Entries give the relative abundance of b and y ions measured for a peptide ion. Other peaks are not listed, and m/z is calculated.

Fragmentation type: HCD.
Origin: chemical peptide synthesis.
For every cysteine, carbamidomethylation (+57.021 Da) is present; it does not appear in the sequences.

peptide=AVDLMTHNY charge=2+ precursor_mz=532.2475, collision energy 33
<peaks>
171.113 -- 748 = b2;
182.081 -- 147 = y1;
286.140 -- 795 = b3;
296.124 -- 127 = y2;
399.224 -- 66 = b4;
433.183 -- 769 = y3;
534.231 -- 491 = y4;
665.271 -- 445 = y5;
778.355 -- 300 = y6;
882.414 -- 12 = b8;
893.382 -- 999 = y7;
992.451 -- 31 = y8
</peaks>

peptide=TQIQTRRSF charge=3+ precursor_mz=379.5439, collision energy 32
<peaks>
166.086 -- 64 = y1;
230.114 -- 141 = b2;
253.118 -- 17 = y2;
333.688 -- 53 = y5^2+;
397.717 -- 202 = y6^2+;
409.219 -- 67 = y3;
454.259 -- 999 = y7^2+;
518.288 -- 731 = y8^2+;
794.427 -- 20 = y6
</peaks>

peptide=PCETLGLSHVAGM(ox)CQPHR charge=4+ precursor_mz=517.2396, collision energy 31
<peaks>
175.119 -- 156 = y1;
205.119 -- 102 = y3^2+;
258.091 -- 138 = b2;
312.178 -- 65 = y2;
349.164 -- 34 = y5^2+;
387.133 -- 65 = b3;
403.519 -- 59 = y10^3+;
409.231 -- 999 = y3;
422.681 -- 20 = y6^2+;
432.529 -- 28 = y11^3+;
451.192 -- 51 = y7^2+;
486.711 -- 164 = y8^2+;
488.181 -- 74 = b4;
489.231 -- 102 = y13^3+;
498.234 -- 172 = b9^2+;
526.926 -- 30 = y14^3+;
536.245 -- 67 = y9^2+;
537.289 -- 59 = y4;
547.769 -- 96 = b10^2+;
560.608 -- 24 = y15^3+;
583.287 -- 64 = b11^2+;
601.265 -- 31 = b5;
603.623 -- 29 = y16^3+;
604.774 -- 76 = y10^2+;
611.798 -- 264 = b12^2+;
648.290 -- 85 = y11^2+;
656.966 -- 70 = y17^3+;
658.286 -- 96 = b6;
685.316 -- 198 = b13^2+;
697.320 -- 80 = y5;
704.832 -- 30 = y12^2+;
733.343 -- 145 = y13^2+;
771.371 -- 29 = b7;
789.885 -- 47 = y14^2+;
840.409 -- 90 = y15^2+;
858.403 -- 30 = b8;
901.377 -- 23 = y7;
972.414 -- 50 = y8
</peaks>

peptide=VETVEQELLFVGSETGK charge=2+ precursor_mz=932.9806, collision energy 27
<peaks>
147.113 -- 50 = y1;
204.134 -- 92 = y2;
229.118 -- 382 = b2;
305.182 -- 163 = y3;
330.166 -- 560 = b3;
429.234 -- 157 = b4;
434.225 -- 67 = y4;
521.257 -- 134 = y5;
558.277 -- 124 = b5;
578.278 -- 954 = y6;
677.346 -- 588 = y7;
686.336 -- 74 = b6;
815.378 -- 222 = b7;
824.415 -- 999 = y8;
928.462 -- 177 = b8;
937.499 -- 645 = y9;
1041.546 -- 115 = b9;
1050.583 -- 520 = y10;
1179.626 -- 528 = y11;
1188.615 -- 128 = b10;
1307.684 -- 499 = y12;
1436.727 -- 560 = y13;
1535.795 -- 116 = y14;
1636.843 -- 93 = y15
</peaks>

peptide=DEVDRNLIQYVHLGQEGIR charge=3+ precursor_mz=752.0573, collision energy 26
<peaks>
175.119 -- 400 = y1;
245.077 -- 161 = b2;
288.203 -- 85 = y2;
345.224 -- 148 = y3;
421.704 -- 73 = b7^2+;
455.249 -- 683 = y8^2+;
478.246 -- 87 = b8^2+;
504.783 -- 98 = y9^2+;
542.275 -- 436 = b9^2+;
586.315 -- 94 = y10^2+;
602.326 -- 75 = y5;
623.807 -- 354 = b10^2+;
659.347 -- 990 = y6;
741.870 -- 999 = b12^2+;
772.431 -- 695 = y7;
798.412 -- 656 = b13^2+;
909.490 -- 879 = y8;
955.474 -- 378 = b16^2+;
955.484 -- 378 = b8;
1040.526 -- 126 = b18^2+;
1083.543 -- 274 = b9;
1345.675 -- 183 = b11
</peaks>